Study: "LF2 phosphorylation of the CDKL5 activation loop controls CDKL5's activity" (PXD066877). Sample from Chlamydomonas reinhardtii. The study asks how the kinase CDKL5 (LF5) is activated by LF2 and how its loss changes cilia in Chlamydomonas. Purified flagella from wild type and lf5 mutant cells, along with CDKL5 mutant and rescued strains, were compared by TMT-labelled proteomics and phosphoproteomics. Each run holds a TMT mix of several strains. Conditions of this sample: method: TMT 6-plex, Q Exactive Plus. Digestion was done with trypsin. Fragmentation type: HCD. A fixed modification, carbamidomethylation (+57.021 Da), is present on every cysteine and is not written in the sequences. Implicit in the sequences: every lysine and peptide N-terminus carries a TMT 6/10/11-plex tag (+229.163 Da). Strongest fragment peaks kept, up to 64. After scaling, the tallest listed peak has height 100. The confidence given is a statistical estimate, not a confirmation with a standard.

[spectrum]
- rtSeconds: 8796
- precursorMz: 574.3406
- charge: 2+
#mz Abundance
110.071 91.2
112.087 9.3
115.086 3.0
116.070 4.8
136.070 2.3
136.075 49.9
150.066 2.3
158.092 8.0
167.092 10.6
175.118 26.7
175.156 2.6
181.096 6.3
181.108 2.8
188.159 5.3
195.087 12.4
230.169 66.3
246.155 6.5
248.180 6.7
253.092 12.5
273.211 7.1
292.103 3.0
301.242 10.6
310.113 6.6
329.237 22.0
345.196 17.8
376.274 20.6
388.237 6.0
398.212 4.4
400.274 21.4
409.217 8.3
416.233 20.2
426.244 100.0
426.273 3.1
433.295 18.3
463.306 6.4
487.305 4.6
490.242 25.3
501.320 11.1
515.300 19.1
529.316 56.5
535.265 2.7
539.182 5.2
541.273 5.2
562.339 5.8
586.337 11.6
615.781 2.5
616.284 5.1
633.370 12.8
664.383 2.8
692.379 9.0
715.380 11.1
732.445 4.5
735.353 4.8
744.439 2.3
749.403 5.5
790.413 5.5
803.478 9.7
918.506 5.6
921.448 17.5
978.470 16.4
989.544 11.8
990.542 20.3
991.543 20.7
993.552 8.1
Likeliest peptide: DAVAEGK
Match probability: 99%
Modified residues: only the fixed ones | Elemental formula: C44[13C]8H88N10[15N]2O16 | Theoretical neutral mass: 1146.6650 Da | Precursor error: +1.4 ppm | Bonds covered: 6 of 6 | Neutral mass: 1146.667 Da
Matched peaks: 230.17 is tag ion | 376.27 is y1 | 416.23 is b2 | 515.30 is b3 | 433.30 is y2 | 345.20 is b1 | 633.37 is y4 | 586.34 is b4 | 715.38 is b5 | 803.48 is y6 | 388.24 is a2 | 562.34 is y3 | 487.31 is a3 | 732.45 is y5